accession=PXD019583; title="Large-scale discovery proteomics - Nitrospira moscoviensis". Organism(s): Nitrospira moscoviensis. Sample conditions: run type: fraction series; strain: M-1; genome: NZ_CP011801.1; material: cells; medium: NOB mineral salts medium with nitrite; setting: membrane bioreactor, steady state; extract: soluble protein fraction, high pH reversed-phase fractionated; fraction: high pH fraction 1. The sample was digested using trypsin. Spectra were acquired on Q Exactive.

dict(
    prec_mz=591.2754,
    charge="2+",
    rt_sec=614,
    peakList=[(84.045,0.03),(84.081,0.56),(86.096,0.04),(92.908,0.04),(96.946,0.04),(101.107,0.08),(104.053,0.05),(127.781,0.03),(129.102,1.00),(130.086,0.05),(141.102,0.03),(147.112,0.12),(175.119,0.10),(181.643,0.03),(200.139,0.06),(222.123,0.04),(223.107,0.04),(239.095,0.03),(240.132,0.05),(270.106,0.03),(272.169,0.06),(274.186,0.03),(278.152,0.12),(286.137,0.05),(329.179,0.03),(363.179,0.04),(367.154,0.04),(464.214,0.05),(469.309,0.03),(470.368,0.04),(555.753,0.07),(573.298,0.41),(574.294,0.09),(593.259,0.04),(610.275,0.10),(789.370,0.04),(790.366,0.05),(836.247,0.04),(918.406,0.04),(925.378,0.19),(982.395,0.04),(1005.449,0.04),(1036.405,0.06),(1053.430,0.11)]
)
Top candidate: AKELM[Oxidation]EGEMK
Match confidence: probable, 90%
Lower-ranked matches: none found
Mods: oxidation on M5
Molecular formula: C48H84N12O18S2
Calculated monoisotopic mass: 1180.5468 Da
Error: -8.9 ppm
Cleavages seen: 7 of 9
Protein match: Nucleoid-associated protein NITMOv2_0205 (ybaB, A0A0K2G6T8)
Species: Nitrospira moscoviensis
Precursor neutral mass: 1180.536 Da
Stretches of unproven order: L4-M5, G7-E8
Explained peaks:
- y1-H2O, 129.102
- K-NH3 immonium, 84.081
- y1, 147.112
- y2, 278.152
- K immonium, 101.107
- y9 2+, 555.753
- b2, 200.139
- M immonium, 104.053
- y1-NH3, 130.086
- y4, 464.214
- L/I immonium, 86.096
- y5, 593.259
- E-H2O immonium, 84.045
- b3, 329.179